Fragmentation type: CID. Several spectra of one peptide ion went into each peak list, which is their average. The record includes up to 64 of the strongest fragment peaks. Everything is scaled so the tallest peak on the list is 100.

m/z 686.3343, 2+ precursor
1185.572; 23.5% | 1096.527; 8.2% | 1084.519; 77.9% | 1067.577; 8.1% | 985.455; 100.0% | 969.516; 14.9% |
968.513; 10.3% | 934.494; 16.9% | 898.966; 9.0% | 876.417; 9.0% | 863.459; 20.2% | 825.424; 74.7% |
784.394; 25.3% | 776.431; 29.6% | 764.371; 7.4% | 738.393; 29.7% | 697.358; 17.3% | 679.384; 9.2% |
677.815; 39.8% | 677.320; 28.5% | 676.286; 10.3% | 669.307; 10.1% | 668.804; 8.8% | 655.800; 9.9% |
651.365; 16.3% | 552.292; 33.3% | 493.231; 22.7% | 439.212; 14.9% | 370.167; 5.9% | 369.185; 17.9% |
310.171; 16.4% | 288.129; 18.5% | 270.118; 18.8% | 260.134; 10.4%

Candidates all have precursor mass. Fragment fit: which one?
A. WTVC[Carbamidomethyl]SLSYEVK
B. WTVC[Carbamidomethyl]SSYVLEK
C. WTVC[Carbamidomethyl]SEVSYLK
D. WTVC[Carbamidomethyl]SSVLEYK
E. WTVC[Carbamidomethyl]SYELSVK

D, that is, WTVC[Carbamidomethyl]SSVLEYK. Ion matches (b and y): 7 for A, 9 for B, 7 for C, 11 for D and 7 for E.

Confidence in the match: 99%
Peak labels: 260.134: a2 | 270.118: b2-H2O | 288.129: b2 | 310.171: y2 | 369.185: b3-H2O | 439.212: y3 | 493.231: y8^2 | 552.292: y4 | 651.365: y5 | 677.320: parent-H2O^2 | 677.815: parent-NH3^2 | 738.393: y6 | 825.424: y7 | 985.455: y8 | 1084.519: y9 | 1185.572: y10